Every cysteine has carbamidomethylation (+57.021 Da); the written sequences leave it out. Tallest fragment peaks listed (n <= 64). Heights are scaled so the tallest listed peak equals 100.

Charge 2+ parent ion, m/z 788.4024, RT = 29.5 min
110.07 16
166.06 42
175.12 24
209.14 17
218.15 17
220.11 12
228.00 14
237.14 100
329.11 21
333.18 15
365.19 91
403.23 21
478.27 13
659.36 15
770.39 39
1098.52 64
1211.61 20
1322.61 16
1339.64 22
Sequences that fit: {"VHQIYSSMQVGQAK": "highly likely"}
Mods: none
Elemental formula: C68H110N20O21S
Monoisotopic mass: 1574.7875 Da
Share of listed intensity explained: 66%
Bonds covered: 5 of 13
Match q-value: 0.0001
Precursor neutral mass: 1574.790 Da
Fragment matches: 218.15 y2+, 403.23 y4+, 1098.52 y10+, 1211.61 y11+, 1339.64 y12+, 237.14 b2+, 365.19 b3+, 478.27 b4+, 209.14 a2+, 110.07 immonium H

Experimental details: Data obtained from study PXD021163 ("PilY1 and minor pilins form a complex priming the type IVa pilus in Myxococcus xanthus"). organism=Myxococcus xanthus DK 1622. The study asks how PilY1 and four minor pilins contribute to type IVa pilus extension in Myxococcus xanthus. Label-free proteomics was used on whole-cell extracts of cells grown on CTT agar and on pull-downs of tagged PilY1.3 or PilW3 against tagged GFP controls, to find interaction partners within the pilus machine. Experimental condition: strain: DK1622 derivative. Proteins were proteolysed with trypsin. For these measurements the instrument was Q Exactive.